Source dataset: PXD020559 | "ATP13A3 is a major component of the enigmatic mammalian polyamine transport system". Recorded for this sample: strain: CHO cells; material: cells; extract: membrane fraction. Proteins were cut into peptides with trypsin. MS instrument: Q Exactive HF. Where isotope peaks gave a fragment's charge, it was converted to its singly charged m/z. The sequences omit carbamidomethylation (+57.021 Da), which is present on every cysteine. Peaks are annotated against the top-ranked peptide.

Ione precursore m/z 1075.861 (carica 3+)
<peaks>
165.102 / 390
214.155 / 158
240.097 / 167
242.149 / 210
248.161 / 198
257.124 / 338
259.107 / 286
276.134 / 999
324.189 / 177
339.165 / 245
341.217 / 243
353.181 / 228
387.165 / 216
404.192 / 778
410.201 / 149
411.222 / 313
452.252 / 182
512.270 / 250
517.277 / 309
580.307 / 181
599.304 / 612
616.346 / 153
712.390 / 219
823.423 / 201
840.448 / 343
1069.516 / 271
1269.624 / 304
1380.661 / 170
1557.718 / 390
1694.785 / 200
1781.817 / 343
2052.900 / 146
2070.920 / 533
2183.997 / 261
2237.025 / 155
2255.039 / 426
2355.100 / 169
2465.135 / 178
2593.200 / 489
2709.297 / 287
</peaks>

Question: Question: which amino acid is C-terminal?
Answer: Lysine, K.

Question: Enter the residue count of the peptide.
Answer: Residue count: 28.

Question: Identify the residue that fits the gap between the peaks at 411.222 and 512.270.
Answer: Gap: 101.048 | Match: threonine (T) | Residue mass: 101.048

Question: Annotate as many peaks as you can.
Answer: 214.155 internal QL-CO; 242.149 internal QL; 248.161 y2; 257.124 internal QQ; 259.107 b2-NH3; 276.134 b2; 341.217 internal QLV; 387.165 b3-NH3; 404.192 b3; 411.222 y3; 512.270 y4; 517.277 b4; 599.304 y5; 616.346 b5; 712.390 y6; 823.423 y7-NH3; 840.448 y7; 1069.516 y9; 1269.624 y11; 1380.661 y12-NH3; 1557.718 y13; 1694.785 y14; 1781.817 y15; 2052.900 y18-H2O; 2070.920 y18; 2183.997 y19; 2237.025 y20-H2O; 2255.039 y20; 2465.135 y22-NH3; 2593.200 y23-NH3; 2709.297 y24

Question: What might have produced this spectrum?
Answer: FQQLVQQVALGTMSHCQSLNDQLSTYTK, confident

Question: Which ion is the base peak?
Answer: The ion observed at m/z 276.134 is b2. It represents the first 2 residues (FQ), charge 1+.

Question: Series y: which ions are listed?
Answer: y2, y3, y4, y5, y6, y7, y9, y11, y13, y14, y15, y18, y19, y20 and y24.